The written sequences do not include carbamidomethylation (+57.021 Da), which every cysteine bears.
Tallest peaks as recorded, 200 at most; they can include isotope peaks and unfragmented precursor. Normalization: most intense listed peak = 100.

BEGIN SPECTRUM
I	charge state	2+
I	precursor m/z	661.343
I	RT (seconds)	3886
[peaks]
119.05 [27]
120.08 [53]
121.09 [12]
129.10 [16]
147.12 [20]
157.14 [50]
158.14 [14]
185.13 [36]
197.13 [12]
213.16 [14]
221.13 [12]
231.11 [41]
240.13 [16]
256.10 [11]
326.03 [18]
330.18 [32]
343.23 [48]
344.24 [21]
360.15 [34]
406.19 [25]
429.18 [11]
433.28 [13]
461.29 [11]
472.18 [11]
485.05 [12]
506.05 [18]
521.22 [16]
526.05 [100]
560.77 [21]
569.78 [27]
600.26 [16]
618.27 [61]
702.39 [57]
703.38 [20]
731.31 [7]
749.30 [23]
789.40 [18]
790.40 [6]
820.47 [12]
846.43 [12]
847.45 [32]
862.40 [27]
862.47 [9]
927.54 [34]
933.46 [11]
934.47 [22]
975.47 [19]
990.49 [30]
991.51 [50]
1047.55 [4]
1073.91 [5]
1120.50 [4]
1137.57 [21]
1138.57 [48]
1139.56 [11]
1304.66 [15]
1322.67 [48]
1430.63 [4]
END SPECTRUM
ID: AIFGSGSPFDPVK
Est. probability: 99%
Mods: none; Elemental formula: C62H92N14O18; Explained intensity: 30%; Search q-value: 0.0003; Observed mass: 1320.671 Da
Matched peaks:
mz,ion
702.39,y6
120.08,F immonium
157.14,a2
343.23,y3
185.13,b2
360.15,PFD internal
990.49,y10
1137.57,y11
560.77,y11-NH3^2+
147.12,y1
158.14,a2 iso1
121.09,F immonium iso1
846.43,y8
933.46,y9

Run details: Sample details: organism: Hordeum vulgare; material: seed embryo; extract: phosphopeptide enrichment (HAMMOC). Proteolysis: trypsin. Spectra were acquired on TripleTOF 5600.